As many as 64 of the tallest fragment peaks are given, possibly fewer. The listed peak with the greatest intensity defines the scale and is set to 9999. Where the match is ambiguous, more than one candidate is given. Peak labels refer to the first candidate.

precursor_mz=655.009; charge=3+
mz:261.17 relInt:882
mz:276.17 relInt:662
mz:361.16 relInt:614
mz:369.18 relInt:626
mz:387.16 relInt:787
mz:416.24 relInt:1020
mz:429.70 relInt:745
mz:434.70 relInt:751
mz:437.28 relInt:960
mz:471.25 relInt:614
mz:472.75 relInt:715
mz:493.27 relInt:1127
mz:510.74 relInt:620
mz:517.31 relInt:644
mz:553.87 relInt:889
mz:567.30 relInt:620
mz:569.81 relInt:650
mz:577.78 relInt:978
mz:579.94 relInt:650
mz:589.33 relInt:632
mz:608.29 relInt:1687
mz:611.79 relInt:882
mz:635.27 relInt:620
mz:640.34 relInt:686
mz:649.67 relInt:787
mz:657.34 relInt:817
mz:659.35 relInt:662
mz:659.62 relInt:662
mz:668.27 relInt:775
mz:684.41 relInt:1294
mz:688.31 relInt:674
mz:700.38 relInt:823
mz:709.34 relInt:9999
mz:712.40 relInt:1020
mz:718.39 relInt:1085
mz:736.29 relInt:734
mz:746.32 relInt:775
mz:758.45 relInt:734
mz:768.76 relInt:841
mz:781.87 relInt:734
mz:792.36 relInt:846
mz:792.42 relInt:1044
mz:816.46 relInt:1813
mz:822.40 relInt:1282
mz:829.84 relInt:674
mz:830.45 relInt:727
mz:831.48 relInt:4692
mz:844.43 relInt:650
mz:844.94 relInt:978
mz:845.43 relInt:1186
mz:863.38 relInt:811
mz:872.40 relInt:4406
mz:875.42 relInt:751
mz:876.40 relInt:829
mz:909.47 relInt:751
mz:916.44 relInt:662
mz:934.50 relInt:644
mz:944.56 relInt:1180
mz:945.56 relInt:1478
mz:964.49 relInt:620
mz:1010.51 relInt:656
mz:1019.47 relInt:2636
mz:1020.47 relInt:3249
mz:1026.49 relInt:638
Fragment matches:
- b2, 276.17
- b7++, 416.24
- y5, 493.27
- y6, 608.29
- b6, 684.41
- y7, 709.34
- b7, 831.48
- y15++, 844.43
- y8, 872.40
- b8, 944.56
- y9, 1019.47
- y9 isotope, 1020.47
Candidate: FKPPTIFLFYTDTSTGK
Probability: 0.99
PTMs: none; Formula: C95H139N19O26; Calculated mass: 1962.0139 Da; Backbone bonds with an ion: 8 of 16; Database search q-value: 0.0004

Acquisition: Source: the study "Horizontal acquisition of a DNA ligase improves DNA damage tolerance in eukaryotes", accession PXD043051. The material is from Adineta vaga. Conditions of this sample: material: whole animal soluble protein extract. The proteins underwent trypsin digestion. Spectra from timsTOF Pro.